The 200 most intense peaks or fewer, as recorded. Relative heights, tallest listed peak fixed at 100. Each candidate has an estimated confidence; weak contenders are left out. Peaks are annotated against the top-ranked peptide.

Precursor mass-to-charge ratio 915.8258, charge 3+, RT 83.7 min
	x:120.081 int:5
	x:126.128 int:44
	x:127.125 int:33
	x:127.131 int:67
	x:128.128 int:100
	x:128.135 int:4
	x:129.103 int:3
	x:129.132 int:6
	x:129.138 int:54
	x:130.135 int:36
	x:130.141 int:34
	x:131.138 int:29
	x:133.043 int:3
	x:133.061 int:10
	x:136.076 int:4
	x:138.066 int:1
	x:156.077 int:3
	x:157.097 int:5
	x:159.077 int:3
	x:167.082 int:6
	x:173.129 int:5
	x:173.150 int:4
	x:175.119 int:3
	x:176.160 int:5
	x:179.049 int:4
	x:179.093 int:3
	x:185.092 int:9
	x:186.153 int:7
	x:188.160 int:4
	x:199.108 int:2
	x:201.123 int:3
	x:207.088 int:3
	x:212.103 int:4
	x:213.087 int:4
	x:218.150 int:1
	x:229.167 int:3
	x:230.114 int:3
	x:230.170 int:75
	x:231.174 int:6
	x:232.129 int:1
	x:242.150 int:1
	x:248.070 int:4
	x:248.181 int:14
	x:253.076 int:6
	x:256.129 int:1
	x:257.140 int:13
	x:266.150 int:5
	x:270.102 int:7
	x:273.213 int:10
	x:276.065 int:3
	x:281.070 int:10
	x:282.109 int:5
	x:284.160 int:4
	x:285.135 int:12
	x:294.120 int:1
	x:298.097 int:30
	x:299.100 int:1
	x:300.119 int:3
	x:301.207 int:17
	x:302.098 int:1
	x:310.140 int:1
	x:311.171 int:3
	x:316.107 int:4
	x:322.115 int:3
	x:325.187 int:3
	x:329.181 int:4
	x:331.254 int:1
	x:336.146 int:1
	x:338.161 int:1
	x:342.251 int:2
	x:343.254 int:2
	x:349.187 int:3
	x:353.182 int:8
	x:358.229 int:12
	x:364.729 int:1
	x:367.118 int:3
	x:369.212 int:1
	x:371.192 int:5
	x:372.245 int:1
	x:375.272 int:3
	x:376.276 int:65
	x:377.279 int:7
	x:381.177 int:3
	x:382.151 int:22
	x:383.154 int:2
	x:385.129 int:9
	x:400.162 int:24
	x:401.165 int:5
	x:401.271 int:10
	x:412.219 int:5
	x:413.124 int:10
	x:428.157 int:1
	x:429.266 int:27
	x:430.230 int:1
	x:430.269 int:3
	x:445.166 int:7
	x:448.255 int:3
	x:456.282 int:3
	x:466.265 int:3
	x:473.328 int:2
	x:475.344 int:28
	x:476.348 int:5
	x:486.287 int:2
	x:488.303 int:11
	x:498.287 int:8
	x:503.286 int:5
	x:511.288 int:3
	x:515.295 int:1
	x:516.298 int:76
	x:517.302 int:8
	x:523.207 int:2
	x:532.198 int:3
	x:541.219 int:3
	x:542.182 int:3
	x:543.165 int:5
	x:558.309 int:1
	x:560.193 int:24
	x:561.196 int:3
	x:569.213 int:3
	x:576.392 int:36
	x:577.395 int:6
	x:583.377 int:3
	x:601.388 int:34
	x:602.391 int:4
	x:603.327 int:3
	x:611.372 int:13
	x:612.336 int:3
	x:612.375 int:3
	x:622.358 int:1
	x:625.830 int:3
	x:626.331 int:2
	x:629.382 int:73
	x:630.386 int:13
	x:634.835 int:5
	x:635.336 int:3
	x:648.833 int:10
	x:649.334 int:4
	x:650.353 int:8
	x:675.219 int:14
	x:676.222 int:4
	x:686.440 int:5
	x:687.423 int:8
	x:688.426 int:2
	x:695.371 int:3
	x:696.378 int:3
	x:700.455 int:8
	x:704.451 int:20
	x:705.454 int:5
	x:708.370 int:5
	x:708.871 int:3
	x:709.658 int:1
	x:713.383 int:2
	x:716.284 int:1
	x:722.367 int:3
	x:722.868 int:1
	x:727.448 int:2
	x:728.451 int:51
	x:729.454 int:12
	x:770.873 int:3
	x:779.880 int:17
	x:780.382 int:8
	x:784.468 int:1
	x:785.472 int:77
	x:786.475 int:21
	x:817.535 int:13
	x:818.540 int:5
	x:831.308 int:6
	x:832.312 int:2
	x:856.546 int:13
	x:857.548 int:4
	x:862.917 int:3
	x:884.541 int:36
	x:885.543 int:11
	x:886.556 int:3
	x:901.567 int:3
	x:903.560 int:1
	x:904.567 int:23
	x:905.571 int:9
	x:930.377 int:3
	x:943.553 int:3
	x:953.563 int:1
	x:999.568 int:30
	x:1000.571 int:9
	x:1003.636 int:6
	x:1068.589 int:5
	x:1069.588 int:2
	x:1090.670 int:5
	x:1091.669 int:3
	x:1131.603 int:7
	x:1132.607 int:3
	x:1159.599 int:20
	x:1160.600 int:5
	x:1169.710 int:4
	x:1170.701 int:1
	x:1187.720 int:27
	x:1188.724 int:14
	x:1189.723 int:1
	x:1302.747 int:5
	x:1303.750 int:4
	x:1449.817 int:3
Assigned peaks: y1 +K(tmt) (376.276), y2 +V (475.344), y3 +T (576.392), y4 +Q (704.451), y5 +L (817.535), y6 +S (904.567), y7 +V (1003.636), y8 +S (1090.670), y9 +P (1187.720), y10 +D (1302.747), y11 +F (1449.817), b1 +(tmt)-A (301.207), b2 +G (358.229), b3 +A (429.266), b4 +S (516.298), b5 +I (629.382), b6 +V (728.451), b7 +G (785.472), b8 +V (884.541), b9 +N(deam) (999.568), b10 +C(cam) (1159.599), b11 2+ +H (648.833), b12 2+ +F (722.367), b13 2+ +D (779.880), y4-H2O (686.440), y4-NH3 (687.423), y9-H2O (1169.710), b4-H2O (498.287), b5-H2O (611.372), b13-H2O 2+ (770.873), b15-H2O 2+ (862.917), a1 (273.213), a3 (401.271), a4 (488.303), a5 (601.388), a6 (700.455), a8 (856.546), a10 (1131.603), VG-CO internal (129.103), VG internal (157.097), AS internal (159.077), PS-H2O internal (167.082), SI-CO internal (173.129), PS internal (185.092), SI internal (201.123), QT-H2O internal (212.103), DP internal (213.087), QT internal (230.114), LQ internal (242.150), N(deam)C(cam)-CO internal (248.070), HF-CO internal (257.140), PSV-H2O internal (266.150), C(cam)H-CO internal (270.102), N(deam)C(cam) internal (276.065), DPS-H2O internal (282.109), PSV internal (284.160), HF internal (285.135), C(cam)H internal (298.097), DPS internal (300.119), SLQ-H2O internal (311.171), SLQ internal (329.181), VGVN(deam) internal (371.192), HFD internal (400.162), N(deam)C(cam)H internal (413.124), SLQT internal (430.230), C(cam)HF internal (445.166), N(deam)C(cam)HF internal (560.193), PSVSLQ internal (612.336), Imm-F (120.081), Imm-C(cam) (133.043), cleaved tag (230.170), tag reporter (126.128), tag reporter (127.125), tag reporter (127.131), tag reporter (128.128), tag reporter (128.135), tag reporter (129.132), tag reporter (129.138), tag reporter (130.135), tag reporter (130.141), tag reporter (131.138), cleaved tag M+1 (231.174), C(cam)H internal M+1 (299.100), y1 M+1 (377.279), HFD internal M+1 (401.165), b3 M+1 (430.269), y2 M+1 (476.348), b4 M+1 (517.302), N(deam)C(cam)HF internal M+1 (561.196), y3 M+1 (577.395), a5 M+1 (602.391), b5-H2O M+1 (612.375), b5 M+1 (630.386), b11 2+ M+1 (649.334), y4-NH3 M+1 (688.426), y4 M+1 (705.454), b12 2+ M+1 (722.868), b6 M+1 (729.454), b13 2+ M+1 (780.382), b7 M+1 (786.475), y5 M+1 (818.540), a8 M+1 (857.548), b8 M+1 (885.543), y6 M+1 (905.571), b9 M+1 (1000.571), y8 M+1 (1091.669), a10 M+1 (1132.607), b10 M+1 (1160.600), y9 M+1 (1188.724), y9 M+2 (1189.723), y10 M+1 (1303.750)
Call: (tmt)-AGASIVGVN(deam)C(cam)HFDPSVSLQTVK(tmt)
Confidence: 99%
Precursor mass error: -0.6 ppm
Bond coverage: 21 of 21
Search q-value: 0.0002
Measured neutral mass: 2744.456 Da
Order not fixed by the main ion series: none

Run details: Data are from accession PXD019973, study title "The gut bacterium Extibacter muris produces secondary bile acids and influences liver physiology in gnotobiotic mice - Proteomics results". The origin of the sample is Mus musculus. The sample: material: liver. Enzymatic digestion was performed using trypsin. The measurements were made on Q Exactive HF.